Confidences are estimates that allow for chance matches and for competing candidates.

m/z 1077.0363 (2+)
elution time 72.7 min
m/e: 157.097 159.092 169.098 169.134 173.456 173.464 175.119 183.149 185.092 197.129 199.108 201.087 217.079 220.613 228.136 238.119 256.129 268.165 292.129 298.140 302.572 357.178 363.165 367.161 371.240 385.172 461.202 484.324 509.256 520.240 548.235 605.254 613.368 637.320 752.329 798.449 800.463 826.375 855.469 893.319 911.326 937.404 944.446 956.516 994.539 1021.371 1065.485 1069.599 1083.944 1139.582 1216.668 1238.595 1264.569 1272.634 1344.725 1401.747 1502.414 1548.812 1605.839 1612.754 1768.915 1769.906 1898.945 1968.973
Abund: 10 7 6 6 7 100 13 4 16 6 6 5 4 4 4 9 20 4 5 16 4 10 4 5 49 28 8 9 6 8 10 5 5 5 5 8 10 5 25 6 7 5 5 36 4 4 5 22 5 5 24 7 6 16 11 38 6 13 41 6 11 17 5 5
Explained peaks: 175.119 (y1); 371.240 (y3); 484.324 (y4); 613.368 (y5); 798.449 (y7); 855.469 (y8); 956.516 (y9); 1069.599 (y10); 1216.668 (y11); 1344.725 (y12); 1401.747 (y13); 1548.812 (y14); 1605.839 (y15); 1768.915 (y16); 1968.973 (y18); 185.092 (b2); 256.129 (b3); 385.172 (b4); 548.235 (b5); 605.254 (b6); 752.329 (b7); 937.404 (b9); 238.119 (b3-H2O); 367.161 (b4-H2O); 157.097 (a2); 228.136 (a3); 357.178 (a4); 520.240 (a5); 169.098 (internal-PA); 169.134 (internal-PV-CO); 197.129 (internal-PV); 201.087 (internal-AE); 298.140 (internal-PAE); 461.202 (internal-PAEY); 1769.906 (y16 iso1)
Call: SPAEYGFGQFLTGGQEIPVR, secure
Chemical formula: C98H145N25O30 | Monoisotopic mass: 2152.0589 Da | Mass error: -0.4 ppm | Intensity explained: 66% | Residues the ladder does not order: S1-P2, G14-Q15, P18-V19

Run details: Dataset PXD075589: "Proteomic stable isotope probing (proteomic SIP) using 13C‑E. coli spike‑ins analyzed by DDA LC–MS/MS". Conditions of this sample: organism: mouse gut microbiome with Escherichia coli spike-in; material: feces peptides spiked with E. coli peptides; treatment: 13C-labeled E. coli peptide spike-in; dose: 2 atom% 13C. The protease used was trypsin. The mass spectrometer used was Orbitrap Fusion, with HCD as the fragmentation method.